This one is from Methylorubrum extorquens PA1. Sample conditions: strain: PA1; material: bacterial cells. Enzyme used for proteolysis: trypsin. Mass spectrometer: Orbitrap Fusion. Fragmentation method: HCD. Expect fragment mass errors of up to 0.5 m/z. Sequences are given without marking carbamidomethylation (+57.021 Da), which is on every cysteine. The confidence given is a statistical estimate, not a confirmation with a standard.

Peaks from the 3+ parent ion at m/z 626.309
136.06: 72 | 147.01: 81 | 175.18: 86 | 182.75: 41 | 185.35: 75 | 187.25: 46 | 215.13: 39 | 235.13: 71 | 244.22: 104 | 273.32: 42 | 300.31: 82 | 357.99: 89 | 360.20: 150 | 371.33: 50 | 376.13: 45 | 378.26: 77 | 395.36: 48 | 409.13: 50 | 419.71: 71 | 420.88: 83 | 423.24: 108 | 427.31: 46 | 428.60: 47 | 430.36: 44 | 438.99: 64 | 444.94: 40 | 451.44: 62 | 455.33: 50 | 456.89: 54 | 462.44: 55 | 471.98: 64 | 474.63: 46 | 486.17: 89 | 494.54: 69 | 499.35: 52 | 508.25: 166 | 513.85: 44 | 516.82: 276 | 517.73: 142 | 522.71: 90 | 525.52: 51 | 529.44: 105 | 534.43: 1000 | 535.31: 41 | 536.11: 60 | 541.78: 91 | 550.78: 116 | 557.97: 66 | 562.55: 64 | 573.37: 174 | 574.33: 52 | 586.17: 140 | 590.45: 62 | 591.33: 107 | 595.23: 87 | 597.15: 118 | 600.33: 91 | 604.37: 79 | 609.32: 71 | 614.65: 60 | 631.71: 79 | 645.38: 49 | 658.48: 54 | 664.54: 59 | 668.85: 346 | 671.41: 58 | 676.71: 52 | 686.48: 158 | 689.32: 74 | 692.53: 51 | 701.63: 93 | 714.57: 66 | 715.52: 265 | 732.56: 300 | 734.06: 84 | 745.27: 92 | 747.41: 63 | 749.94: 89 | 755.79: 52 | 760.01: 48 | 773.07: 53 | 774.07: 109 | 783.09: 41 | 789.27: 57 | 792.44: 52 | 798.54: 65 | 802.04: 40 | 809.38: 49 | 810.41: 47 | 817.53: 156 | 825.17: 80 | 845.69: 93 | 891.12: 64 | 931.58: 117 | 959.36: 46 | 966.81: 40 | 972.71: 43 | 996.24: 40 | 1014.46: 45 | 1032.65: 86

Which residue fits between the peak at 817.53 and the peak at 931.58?
The residue mass of asparagine (N) is 114.04, which matches the gap of 114.05.

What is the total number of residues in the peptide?
Residues: 16.

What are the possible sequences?
#1 TERADLMNTIQEDVNK [confident, 99%]

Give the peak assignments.
732.56 (y6), 516.82 (b9++), 715.52 (y6-NH3), 573.37 (b5 or b10++), 686.48 (b6), 817.53 (b7), 931.58 (b8), 244.22 (y2-NH3), 845.69 (y7), 1032.65 (b9), 604.37 (y5)

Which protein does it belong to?
Protein HflC (BK022_00530, A0A1S1P5Q4), residues 144 to 159 (shared; other genes: 2).